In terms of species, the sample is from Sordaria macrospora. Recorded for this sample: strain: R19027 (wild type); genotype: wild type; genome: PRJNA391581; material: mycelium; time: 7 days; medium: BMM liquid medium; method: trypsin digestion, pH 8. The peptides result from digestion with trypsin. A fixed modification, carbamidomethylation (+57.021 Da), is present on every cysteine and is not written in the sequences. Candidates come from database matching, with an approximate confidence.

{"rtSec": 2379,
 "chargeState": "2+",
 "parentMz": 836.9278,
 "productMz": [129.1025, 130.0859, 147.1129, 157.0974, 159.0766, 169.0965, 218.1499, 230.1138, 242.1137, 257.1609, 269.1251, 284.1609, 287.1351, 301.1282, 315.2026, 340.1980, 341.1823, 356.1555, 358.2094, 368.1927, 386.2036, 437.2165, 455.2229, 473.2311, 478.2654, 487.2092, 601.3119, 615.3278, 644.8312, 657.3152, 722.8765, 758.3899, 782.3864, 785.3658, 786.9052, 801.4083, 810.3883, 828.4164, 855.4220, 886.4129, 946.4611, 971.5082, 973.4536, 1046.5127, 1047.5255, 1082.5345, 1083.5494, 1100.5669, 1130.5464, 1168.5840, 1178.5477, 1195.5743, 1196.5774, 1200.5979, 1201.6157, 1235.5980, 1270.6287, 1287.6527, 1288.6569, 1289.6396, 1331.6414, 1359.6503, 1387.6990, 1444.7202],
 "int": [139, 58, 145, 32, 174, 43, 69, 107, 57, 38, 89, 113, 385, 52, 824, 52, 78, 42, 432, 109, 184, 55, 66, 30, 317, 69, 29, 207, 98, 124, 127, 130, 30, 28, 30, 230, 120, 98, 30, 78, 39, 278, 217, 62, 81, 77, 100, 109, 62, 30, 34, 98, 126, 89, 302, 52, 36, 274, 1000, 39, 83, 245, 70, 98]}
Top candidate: TGAGVSTQGLWHYPAK
Reliability: 99%
Modifications: none
Chemical formula: C76H113N21O22
Calculated mass: 1671.8369 Da
Precursor mass error: +2.5 ppm
Share of listed intensity explained: 55%
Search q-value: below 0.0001
Protein match: Extracellular serine-rich protein (SMACR_08770, A0A8S8ZLK9)
Protein's organism: Sordaria macrospora
Precursor neutral mass: 1671.841 Da
Stretches of unproven order: T1-G2, T7-Q8, G9-L10
Annotated peaks:
147.1129	y1
218.1499	y2
315.2026	y3
478.2654	y4
615.3278	y5
801.4083	y6
971.5082	y8
1287.6527	y11
159.0766	b2
230.1138	b3
287.1351	b4
386.2036	b5
473.2311	b6
1195.5743	b12
129.1025	y1-H2O
130.0859	y1-NH3
1082.5345	y9-NH3
1270.6287	y11-NH3
269.1251	b4-H2O
368.1927	b5-H2O
455.2229	b6-H2O
855.4220	b10-NH3
1178.5477	b12-NH3
358.2094	a5
828.4164	p-NH3++
157.0974	internal GV
169.0965	internal PA
301.1282	internal HY
487.2092	internal WHY
1196.5774	b12 13C